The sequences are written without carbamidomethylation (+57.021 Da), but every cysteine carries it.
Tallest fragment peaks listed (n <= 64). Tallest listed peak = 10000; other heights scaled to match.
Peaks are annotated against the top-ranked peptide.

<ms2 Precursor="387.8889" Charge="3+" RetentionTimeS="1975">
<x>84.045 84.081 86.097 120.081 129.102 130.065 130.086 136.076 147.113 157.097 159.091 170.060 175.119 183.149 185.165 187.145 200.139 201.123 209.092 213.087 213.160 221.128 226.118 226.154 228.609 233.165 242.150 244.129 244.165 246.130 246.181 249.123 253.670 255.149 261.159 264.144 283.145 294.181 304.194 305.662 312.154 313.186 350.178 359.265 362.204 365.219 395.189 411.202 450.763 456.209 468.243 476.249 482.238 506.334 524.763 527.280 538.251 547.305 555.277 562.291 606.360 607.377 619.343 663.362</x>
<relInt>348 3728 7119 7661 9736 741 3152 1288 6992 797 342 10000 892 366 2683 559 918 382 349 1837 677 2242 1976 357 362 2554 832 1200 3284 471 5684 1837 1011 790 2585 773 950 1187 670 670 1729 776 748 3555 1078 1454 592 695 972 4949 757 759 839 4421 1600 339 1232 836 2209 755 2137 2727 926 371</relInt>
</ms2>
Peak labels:
147.113 y1 +K
246.181 y2 +V
359.265 y3 +I
506.334 y4 +F
253.670 y4^2
607.377 y5 +T
304.194 y5^2
244.129 b2 +DK
456.209 b4 +PD
228.609 b4^2
555.277 b5 +V
129.102 y1-H2O
130.086 y1-NH3
450.763 y8-H2O^2
226.118 b2-H2O
538.251 b5-NH3
313.186 a3
527.280 a5
185.165 int IV-CO
201.123 int VT
213.087 int PD
213.160 int IV
221.128 int TF-CO
226.154 int KP
233.165 int FI-CO
249.123 int TF
261.159 int FI
312.154 int PDV
362.204 int TFI
84.081 imm K-NH3
86.097 imm L/I
120.081 imm F
Interpretation: DKPDVTFIVK
Posterior probability: 99%
Not ruled out: none found
Backbone bonds with an ion: 7 of 9
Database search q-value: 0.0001
From protein: Sterol carrier protein 2 (PSYICH_LOCUS1691, A0A9P0CAQ4)
Organism: Psylliodes chrysocephalus
Order not fixed by the main ion series: D1-K2, P3-D4

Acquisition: Sample: Psylliodes chrysocephalus. Sample details: material: whole body, adult females (pool of 4). The protease here was trypsin. The spectra come from Q Exactive, and fragmentation was by HCD.